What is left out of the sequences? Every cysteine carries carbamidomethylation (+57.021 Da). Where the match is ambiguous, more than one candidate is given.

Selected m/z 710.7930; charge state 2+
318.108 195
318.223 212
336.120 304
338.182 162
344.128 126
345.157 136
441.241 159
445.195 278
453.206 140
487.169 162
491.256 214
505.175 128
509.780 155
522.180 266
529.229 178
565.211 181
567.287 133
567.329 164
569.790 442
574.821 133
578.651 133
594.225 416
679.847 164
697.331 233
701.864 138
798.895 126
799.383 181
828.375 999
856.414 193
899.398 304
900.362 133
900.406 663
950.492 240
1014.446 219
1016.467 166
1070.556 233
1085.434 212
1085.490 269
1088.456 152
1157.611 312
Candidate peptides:
1. DGYADAMMLDYR (0.99)
Modified residues: none
Chemical formula: C60H89N15O21S2
Error: -5.9 ppm
Share of listed intensity explained: 33%
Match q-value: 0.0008
Source protein: Branched-chain-amino-acid aminotransferase (ilvE, A0A0H3CB77)
Measured neutral mass: 1419.571 Da
Residues the ladder does not order: D1-Y3, M8-L9, Y11-R12
Ion assignments: y2 338.18, y3 453.21, y5 697.33, y6 828.38, y7 899.40, y8 1014.45, y9 1085.49, b3 336.12, b5 522.18, b3-H2O 318.11

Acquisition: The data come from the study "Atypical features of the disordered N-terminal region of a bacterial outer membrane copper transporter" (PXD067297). organism=Caulobacter vibrioides NA1000. Conditions of this sample: strain: NA1000; medium: PYE. Protein cleavage by trypsin. These spectra were measured on timsTOF Pro.